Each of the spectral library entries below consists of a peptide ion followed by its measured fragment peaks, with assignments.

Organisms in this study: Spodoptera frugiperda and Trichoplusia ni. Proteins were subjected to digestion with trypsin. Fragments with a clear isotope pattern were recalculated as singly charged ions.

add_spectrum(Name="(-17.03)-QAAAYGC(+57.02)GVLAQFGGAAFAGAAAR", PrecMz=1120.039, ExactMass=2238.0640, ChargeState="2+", productMz=[120.081, 133.043, 136.076, 157.109, 158.092, 175.119, 183.148, 184.071, 211.144, 218.060, 226.118, 238.118, 246.156, 254.113, 275.080, 289.131, 297.119, 297.156, 317.130, 317.193, 325.150, 346.152, 374.150, 381.122, 382.210, 410.203, 438.143, 443.187, 445.251, 460.219, 487.233, 488.214, 509.222, 516.289, 523.287, 537.210, 545.235, 562.259, 580.252, 592.306, 614.257, 663.357, 671.278, 705.267, 734.396, 762.286, 805.431, 833.360, 861.355, 862.448, 919.474, 974.443, 1066.541, 1103.553, 1176.594, 1177.580, 1194.602, 1265.638, 1378.722, 1380.711, 1477.784, 1534.807, 1751.872, 1752.857], intensity=[6, 5, 25, 3, 7, 43, 6, 5, 8, 9, 6, 8, 15, 13, 10, 9, 8, 23, 10, 17, 86, 36, 9, 7, 11, 21, 8, 4, 21, 31, 6, 79, 12, 25, 6, 5, 59, 12, 11, 3, 9, 21, 33, 7, 22, 16, 6, 5, 12, 19, 75, 7, 82, 4, 7, 14, 66, 99, 100, 11, 4, 27, 6, 7], annotation=["Imm-F", "Imm-C(cam)", "Imm-Y", "y1-H2O", "y1-NH3", "y1", "", "", "", "int(GC(+57.02))", "a3", "", "y2", "b3", "int(GC(+57.02)G)", "", "", "a4", "int(C(+57.02)GV)", "y3", "b4", "", "int(GC(+57.02)GV)", "int(YGC(+57.02))", "", "", "int(YGC(+57.02)G)", "", "y5", "a5", "", "b5", "", "y6", "", "", "b6", "", "", "", "", "y7", "", "b7", "y8", "b8", "y9", "a9", "b9", "y10", "y11", "b10", "y12", "", "", "y13-NH3", "y13", "y14", "y15", "", "y16", "y17", "y19", ""])
Probability correct: 99%